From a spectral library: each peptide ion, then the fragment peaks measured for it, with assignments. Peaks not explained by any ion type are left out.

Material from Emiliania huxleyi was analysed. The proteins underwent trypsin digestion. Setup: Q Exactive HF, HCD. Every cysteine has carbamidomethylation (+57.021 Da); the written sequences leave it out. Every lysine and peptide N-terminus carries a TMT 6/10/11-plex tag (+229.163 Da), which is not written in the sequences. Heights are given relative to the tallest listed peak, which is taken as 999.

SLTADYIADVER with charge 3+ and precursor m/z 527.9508
102.055	32	imm(E)
112.087	24	imm(R-NH3)
136.076	999	imm(Y)
157.109	19	y1-H2O
157.134	33	internal-IA-CO
158.093	76	y1-NH3
173.092	18	internal-TA
175.119	504	y1
185.129	22	internal-IA
187.071	48	internal-AD
201.124	46	internal-VE-CO
229.119	43	internal-VE
230.170	667	whole tag
287.135	55	y2-NH3
289.208	23	a1
300.156	19	internal-IAD
304.162	39	y2
317.202	144	b1
386.204	23	y3-NH3
402.292	42	a2
403.230	370	y3
412.275	25	b2-H2O
430.287	128	b2
513.324	98	b3-H2O
518.257	123	y4
531.334	135	b3
584.362	21	b4-H2O
589.294	283	y5
602.371	68	b4
702.378	37	y6
717.398	338	b5
880.462	54	b6
Confidence: 99%

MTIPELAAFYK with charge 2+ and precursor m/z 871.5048
120.081	73	imm(F)
136.076	53	imm(Y)
199.108	44	internal-PE-CO
215.139	28	internal-TI
227.103	119	internal-PE
230.171	999	whole tag
333.216	208	a1
340.187	62	internal-IPE
361.211	420	b1
376.276	309	y1
411.224	22	internal-PELA
434.264	144	a2
444.248	176	b2-H2O
462.259	682	b2
482.262	23	internal-PELAA
539.340	157	y2
547.348	155	a3
557.332	82	b3-H2O
575.343	187	b3
629.331	10	internal-PELAAF
686.408	100	y3
757.446	64	y4
801.438	62	b5
828.481	44	y5
941.568	40	y6
985.560	23	b7
1056.596	20	b8
1167.664	95	y8
Confidence: 99%